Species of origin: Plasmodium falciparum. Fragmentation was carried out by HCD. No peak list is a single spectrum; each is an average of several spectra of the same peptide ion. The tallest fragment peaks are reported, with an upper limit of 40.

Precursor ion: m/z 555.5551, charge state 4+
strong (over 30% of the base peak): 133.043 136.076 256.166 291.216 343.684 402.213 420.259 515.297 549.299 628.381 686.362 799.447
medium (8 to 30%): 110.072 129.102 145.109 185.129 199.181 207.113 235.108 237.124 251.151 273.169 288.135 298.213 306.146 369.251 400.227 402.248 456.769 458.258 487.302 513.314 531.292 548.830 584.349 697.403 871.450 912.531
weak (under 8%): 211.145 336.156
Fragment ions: Imm-H at 110.072; Imm-C(cam) at 133.043; Imm-Y at 136.076; whole tag at 145.109; int(AL) at 185.129; int(YA-CO) at 207.113; int(YA) at 235.108; int(LH) at 251.151; int(AAL) at 256.166; b1+ at 273.169; y1+ at 291.216; int(ALI) at 298.213; int(YAA) at 306.146; int(TYA) at 336.156; y4++ at 343.684; int(AALI) at 369.251; y5++ at 400.227; b2+ at 402.213; y2-H2O+ at 402.248; y2+ at 420.259; y6++ at 456.769; a3+ at 487.302; y7++ at 513.314; b3+ at 515.297; y3-H2O+ at 531.292; y8++ at 548.830; y3+ at 549.299; y9++ at 584.349; b4+ at 628.381; y4+ at 686.362; y5+ at 799.447; b6-H2O+ at 871.450; y6+ at 912.531
Proposed peptide: [iTRAQ4plex]-QELLC[Carbamidomethyl]TYAALILHEEK[iTRAQ4plex] (confident, 99%)
Modifications: an iTRAQ 4-plex tag on the N-terminus, carbamidomethylation on C5 and an iTRAQ 4-plex tag on K16; Monoisotopic mass: 2218.1911 Da; Explained intensity: 91%